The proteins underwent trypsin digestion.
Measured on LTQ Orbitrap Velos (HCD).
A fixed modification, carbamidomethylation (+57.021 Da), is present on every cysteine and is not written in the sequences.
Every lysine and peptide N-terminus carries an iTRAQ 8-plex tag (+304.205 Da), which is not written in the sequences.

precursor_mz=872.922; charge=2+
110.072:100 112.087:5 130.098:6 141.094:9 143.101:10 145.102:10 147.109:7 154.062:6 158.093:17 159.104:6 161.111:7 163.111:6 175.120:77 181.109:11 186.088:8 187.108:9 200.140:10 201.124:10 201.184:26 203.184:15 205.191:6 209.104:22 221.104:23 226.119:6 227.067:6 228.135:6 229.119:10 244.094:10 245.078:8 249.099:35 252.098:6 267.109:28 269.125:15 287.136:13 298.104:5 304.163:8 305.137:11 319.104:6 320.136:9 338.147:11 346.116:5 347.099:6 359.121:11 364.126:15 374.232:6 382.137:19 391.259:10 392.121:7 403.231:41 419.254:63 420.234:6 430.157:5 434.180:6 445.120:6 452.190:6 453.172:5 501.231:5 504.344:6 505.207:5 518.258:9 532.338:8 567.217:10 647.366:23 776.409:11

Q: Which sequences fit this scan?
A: NIDEHANEDVER (prob. 0.99)

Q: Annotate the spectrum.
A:
m/z 110.072: H immonium
m/z 112.087: R-NH3 immonium
m/z 158.093: y1-NH3
m/z 175.120: y1
m/z 181.109: internal HA-CO
m/z 186.088: internal AN
m/z 201.124: internal ID-CO
m/z 209.104: internal HA
m/z 227.067: internal DE-H2O
m/z 229.119: internal ID
m/z 244.094: internal NE
m/z 245.078: internal DE
m/z 249.099: internal EH-H2O
m/z 267.109: internal EH
m/z 287.136: y2-NH3
m/z 304.163: y2
m/z 320.136: internal EHA-H2O
m/z 338.147: internal EHA
m/z 359.121: internal NED
m/z 364.126: internal DEH-H2O
m/z 382.137: internal DEH
m/z 391.259: a1
m/z 403.231: y3
m/z 419.254: b1
m/z 430.157: internal ANED
m/z 452.190: internal EHAN
m/z 453.172: internal DEHA
m/z 501.231: y4-NH3
m/z 504.344: a2
m/z 518.258: y4
m/z 532.338: b2
m/z 647.366: b3
m/z 776.409: b4

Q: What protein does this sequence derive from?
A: small monomeric GTPase (Q7TQ88, Rattus norvegicus), residues 43 to 54; number of other genes with the same peptide: 1.

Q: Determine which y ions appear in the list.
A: y1, y2, y3 and y4.